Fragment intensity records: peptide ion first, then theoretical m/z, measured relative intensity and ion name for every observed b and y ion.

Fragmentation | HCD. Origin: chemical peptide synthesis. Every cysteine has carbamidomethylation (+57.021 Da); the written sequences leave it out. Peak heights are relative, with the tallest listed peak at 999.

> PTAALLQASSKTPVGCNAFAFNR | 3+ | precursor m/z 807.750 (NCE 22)
• 175.119	389 = y1
• 199.108	278 = b2
• 341.182	297 = b4
• 507.267	261 = y4
• 585.330	532 = b12(2+)
• 626.798	792 = y11(2+)
• 683.390	310 = b14(2+)
• 725.373	576 = y6
• 741.370	432 = y13(2+)
• 828.402	890 = y15(2+)
• 863.920	934 = y16(2+)
• 884.457	561 = b18(2+)
• 927.949	819 = y17(2+)
• 984.491	999 = y18(2+)
• 1041.033	505 = y19(2+)
• 1112.071	686 = y21(2+)
• 1252.589	524 = y11
• 1353.637	350 = y12

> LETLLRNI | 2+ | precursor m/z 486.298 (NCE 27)
• 132.102	28 = y1
• 243.134	426 = b2
• 246.145	21 = y2
• 314.711	10 = y5(2+)
• 344.182	92 = b3
• 363.729	3 = b6(2+)
• 365.235	16 = y6(2+)
• 402.246	115 = y3
• 420.751	39 = b7(2+)
• 429.756	4 = y7(2+)
• 457.266	14 = b4
• 515.330	294 = y4
• 628.414	199 = y5
• 726.451	29 = b6
• 729.462	999 = y6
• 840.494	121 = b7
• 858.504	191 = y7

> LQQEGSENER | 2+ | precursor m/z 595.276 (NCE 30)
• 175.119	58 = y1
• 242.150	501 = b2
• 304.162	26 = y2
• 370.208	80 = b3
• 410.675	7 = y7(2+)
• 418.204	66 = y3
• 474.704	73 = y8(2+)
• 499.251	48 = b4
• 538.734	56 = y9(2+)
• 547.247	58 = y4
• 634.279	74 = y5
• 691.301	410 = y6
• 820.343	383 = y7
• 948.402	999 = y8
• 1076.460	16 = y9

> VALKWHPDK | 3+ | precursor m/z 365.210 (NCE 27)
• 147.113	218 = y1
• 171.113	232 = b2
• 180.100	81 = y3(2+)
• 248.629	9 = y4(2+)
• 262.140	154 = y2
• 284.197	8 = b3
• 341.669	36 = y5(2+)
• 359.193	999 = y3
• 368.219	13 = b6(2+)
• 405.716	429 = y6(2+)
• 412.292	11 = b4
• 462.259	432 = y7(2+)
• 474.259	13 = b8(2+)
• 496.251	178 = y4
• 497.777	711 = y8(2+)
• 598.371	8 = b5
• 682.331	516 = y5
• 735.430	19 = b6
• 810.426	303 = y6
• 923.510	13 = y7

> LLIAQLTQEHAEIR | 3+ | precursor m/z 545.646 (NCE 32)
• 175.119	172 = y1
• 227.175	988 = b2
• 288.203	385 = y2
• 340.259	96 = b3
• 377.696	14 = y6(2+)
• 411.297	22 = b4
• 417.246	97 = y3
• 441.725	55 = y7(2+)
• 488.283	213 = y4
• 492.249	346 = y8(2+)
• 539.355	14 = b5
• 548.791	405 = y9(2+)
• 612.820	246 = y10(2+)
• 625.342	361 = y5
• 648.339	999 = y11(2+)
• 704.881	571 = y12(2+)
• 754.384	299 = y6
• 761.423	60 = y13(2+)
• 882.443	338 = y7
• 983.490	657 = y8
• 1096.575	359 = y9
• 1224.633	61 = y10
• 1295.670	36 = y11

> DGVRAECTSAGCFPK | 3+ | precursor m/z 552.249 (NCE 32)
• 147.113	135 = y1
• 173.056	90 = b2
• 244.166	845 = y2
• 250.135	18 = b5(2+)
• 272.124	54 = b3
• 314.656	132 = b6(2+)
• 340.165	89 = y6(2+)
• 391.234	208 = y3
• 394.671	124 = b7(2+)
• 428.225	64 = b4
• 434.205	60 = y8(2+)
• 499.262	99 = b5
• 551.265	124 = y4
• 608.286	982 = y5
• 628.305	772 = b6
• 679.323	999 = y6
• 692.311	74 = y12(2+)
• 741.845	51 = y13(2+)
• 766.355	782 = y7
• 770.356	40 = y14(2+)
• 788.336	306 = b7
• 867.403	206 = y8
• 889.383	125 = b8
• 976.415	72 = b9
• 1027.434	27 = y9

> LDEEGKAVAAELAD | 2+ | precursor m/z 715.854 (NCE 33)
• 134.045	293 = y1
• 205.082	807 = y2
• 229.118	448 = b2
• 318.166	174 = y3
• 358.161	163 = b3
• 421.716	16 = b8(2+)
• 447.209	45 = y4
• 457.235	142 = b9(2+)
• 487.203	144 = b4
• 492.753	212 = b10(2+)
• 518.246	15 = y5
• 544.225	47 = b5
• 557.275	250 = b11(2+)
• 613.817	15 = b12(2+)
• 649.335	7 = b13(2+)
• 672.320	152 = b6
• 688.351	7 = y7
• 743.357	261 = b7
• 842.425	331 = b8
• 913.463	253 = b9
• 944.505	43 = y10
• 984.500	352 = b10
• 1073.547	15 = y11
• 1113.542	999 = b11
• 1202.590	17 = y12
• 1226.626	64 = b12
• 1317.617	15 = y13

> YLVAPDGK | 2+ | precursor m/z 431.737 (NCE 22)
• 147.113	3 = y1
• 204.134	61 = y2
• 208.611	1 = y4(2+)
• 277.155	446 = b2
• 293.663	17 = y6(2+)
• 319.161	4 = y3
• 350.205	18 = y7(2+)
• 376.223	61 = b3
• 416.214	173 = y4
• 447.260	21 = b4
• 487.251	245 = y5
• 586.320	999 = y6
• 659.340	5 = b6
• 699.404	90 = y7